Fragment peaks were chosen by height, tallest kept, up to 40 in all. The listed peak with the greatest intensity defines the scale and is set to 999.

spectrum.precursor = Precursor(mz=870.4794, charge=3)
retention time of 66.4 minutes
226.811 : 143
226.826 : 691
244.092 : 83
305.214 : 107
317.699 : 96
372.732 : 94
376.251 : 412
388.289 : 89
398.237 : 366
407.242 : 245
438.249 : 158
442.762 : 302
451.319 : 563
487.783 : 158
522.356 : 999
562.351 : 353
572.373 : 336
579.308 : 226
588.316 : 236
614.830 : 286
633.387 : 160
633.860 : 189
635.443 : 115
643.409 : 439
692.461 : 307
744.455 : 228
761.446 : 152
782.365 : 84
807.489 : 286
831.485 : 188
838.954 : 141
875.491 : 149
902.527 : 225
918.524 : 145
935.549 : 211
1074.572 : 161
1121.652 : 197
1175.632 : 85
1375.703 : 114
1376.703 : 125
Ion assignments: y1 +K[+304.2071] = 451.319, y2 +A = 522.356, y3 +I = 635.443, y4 +G = 692.461, y5 +D = 807.489, y6 +Q = 935.549, y8 +SV = 1121.652, b1 +[+304.2071]-A = 376.251, b3 +PV = 572.373, b4 +A = 643.409, b5 +T = 744.455, b6 +S = 831.485, b7 +A = 902.527, b9 +GD = 1074.572, b10 +T = 1175.632, b12 +AE = 1375.703, y6-NH3 = 918.524, QD internal = 244.092, tag ion = 305.214, b12 M+1 = 1376.703
Candidates:
1. [+304.2071]-APVATSAGDTAEISVQDGIAK[+304.2071] (almost certain)
PTMs: a TMTpro tag on the N-terminus and a TMTpro tag on K21
Formula: C100[13C]14H191N25[15N]4O39
Theoretical neutral mass: 2608.4205 Da
Error: -1.6 ppm
Cleavages seen: 16 of 20
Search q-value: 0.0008
Neutral mass: 2608.416 Da
Termini: one end was not made by the enzyme

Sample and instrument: Protease: trypsin. Instrument: Orbitrap Fusion Lumos.